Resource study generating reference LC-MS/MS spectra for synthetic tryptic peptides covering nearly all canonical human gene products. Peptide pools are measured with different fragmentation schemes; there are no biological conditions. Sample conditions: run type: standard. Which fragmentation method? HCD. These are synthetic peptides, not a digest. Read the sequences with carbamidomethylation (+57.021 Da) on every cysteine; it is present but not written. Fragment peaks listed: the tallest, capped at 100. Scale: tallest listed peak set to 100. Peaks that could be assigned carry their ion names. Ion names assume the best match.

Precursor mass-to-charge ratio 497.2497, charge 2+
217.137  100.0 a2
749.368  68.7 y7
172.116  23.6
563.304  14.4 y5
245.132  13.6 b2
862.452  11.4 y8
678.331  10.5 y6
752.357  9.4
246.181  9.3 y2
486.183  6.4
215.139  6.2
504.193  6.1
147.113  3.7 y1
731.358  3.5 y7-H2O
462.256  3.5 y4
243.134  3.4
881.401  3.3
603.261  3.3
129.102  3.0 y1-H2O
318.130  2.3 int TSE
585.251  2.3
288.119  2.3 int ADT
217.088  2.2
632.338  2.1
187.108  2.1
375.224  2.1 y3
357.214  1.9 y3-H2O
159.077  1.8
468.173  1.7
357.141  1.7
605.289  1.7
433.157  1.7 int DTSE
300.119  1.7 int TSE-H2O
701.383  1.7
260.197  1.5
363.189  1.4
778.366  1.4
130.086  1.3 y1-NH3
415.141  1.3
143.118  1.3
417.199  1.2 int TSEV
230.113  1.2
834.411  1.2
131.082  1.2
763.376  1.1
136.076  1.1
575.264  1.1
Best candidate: MIADTSEVK
How sure: 99%
Modified residues: none | Chemical formula: C41H72N10O16S | Calculated mass: 992.4848 Da | Mass error: -0.0 ppm | Backbone bonds with an ion: 8 of 8 | Observed mass: 992.485 Da | Order not fixed by the main ion series: none
Apparently also in the isolation window: SAAMTLNER/2 at m/z 496.75, with b2 159.077, b3 230.113, y5 632.338, y6 763.376, y7 834.411